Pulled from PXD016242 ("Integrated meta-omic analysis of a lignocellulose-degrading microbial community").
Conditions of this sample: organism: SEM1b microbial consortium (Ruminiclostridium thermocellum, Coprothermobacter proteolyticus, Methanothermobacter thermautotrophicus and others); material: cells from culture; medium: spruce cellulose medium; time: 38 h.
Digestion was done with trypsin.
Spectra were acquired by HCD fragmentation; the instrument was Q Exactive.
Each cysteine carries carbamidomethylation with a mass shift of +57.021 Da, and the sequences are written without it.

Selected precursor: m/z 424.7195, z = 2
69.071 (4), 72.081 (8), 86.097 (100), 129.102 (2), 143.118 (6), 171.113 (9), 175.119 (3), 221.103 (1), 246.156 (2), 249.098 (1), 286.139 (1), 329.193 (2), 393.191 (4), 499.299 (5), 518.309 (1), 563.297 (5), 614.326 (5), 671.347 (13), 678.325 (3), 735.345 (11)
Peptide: IGDGIM(ox)AR
Confidence: very strong, 99%
Formula: C34H61N11O12S
Theoretical neutral mass: 847.4222 Da
Share of listed intensity explained: 91%
Backbone bonds with an ion: 6 of 7
From protein: Homoserine dehydrogenase (Cthe_1376, A3DF79)
Organism: Acetivibrio thermocellus
Measured neutral mass: 847.424 Da
Order not shown by the fragments: G4-I5
What each peak is:
69.071 4 unassigned
72.081 8 unassigned
86.097 100 imm(L/I)
129.102 2 unassigned
143.118 6 a2
171.113 9 b2
175.119 3 y1
221.103 1 unassigned
246.156 2 y2
249.098 1 unassigned
286.139 1 b3
329.193 2 y3-CH4SO
393.191 4 y3
499.299 5 y5-CH4SO
518.309 1 unassigned
563.297 5 y5
614.326 5 y6-CH4SO
671.347 13 y7-CH4SO
678.325 3 y6
735.345 11 y7